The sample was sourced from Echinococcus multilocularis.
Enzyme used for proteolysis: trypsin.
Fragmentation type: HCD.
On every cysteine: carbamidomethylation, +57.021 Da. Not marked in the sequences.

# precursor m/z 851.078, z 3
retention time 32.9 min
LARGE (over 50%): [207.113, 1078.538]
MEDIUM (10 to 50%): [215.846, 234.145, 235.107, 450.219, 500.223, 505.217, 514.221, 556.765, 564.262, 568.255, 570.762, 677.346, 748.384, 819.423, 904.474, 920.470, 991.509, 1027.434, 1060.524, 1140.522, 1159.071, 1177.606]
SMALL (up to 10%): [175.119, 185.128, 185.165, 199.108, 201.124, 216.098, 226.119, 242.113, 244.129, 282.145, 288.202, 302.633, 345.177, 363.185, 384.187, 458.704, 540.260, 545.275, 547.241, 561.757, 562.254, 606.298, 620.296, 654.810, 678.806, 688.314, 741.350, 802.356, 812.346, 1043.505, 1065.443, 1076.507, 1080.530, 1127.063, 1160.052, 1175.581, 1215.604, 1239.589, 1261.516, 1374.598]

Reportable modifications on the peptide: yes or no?
Yes, modified as follows: oxidation on M9.

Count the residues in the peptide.
Length: 24 residues.

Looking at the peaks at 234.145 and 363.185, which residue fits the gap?
Between the peaks lies a gap of 129.040, matching glutamate (E), for which the residue mass is 129.043.

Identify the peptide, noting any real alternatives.
SFPTTMHPM[+15.9949]SQLVSATAALNSESK
ID confidence: strong, 95%

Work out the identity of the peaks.
mz,ion
185.128,internal AL
199.108,internal PT
207.113,a2
216.098,internal SQ
226.119,internal ATA-H2O
234.145,y2
235.107,b2
244.129,internal ATA
345.177,y3-H2O
363.185,y3
450.219,y4
547.241,y5-NH3
564.262,y5
568.255,internal PTTMH
677.346,y6
678.806,b12-H2O 2+
748.384,y7
802.356,b7
819.423,y8
920.470,y9
991.509,y10
1060.524,y11-H2O
1078.538,y11
1127.063,y22-CH4SO 2+
1159.071,y22 2+
1177.606,y12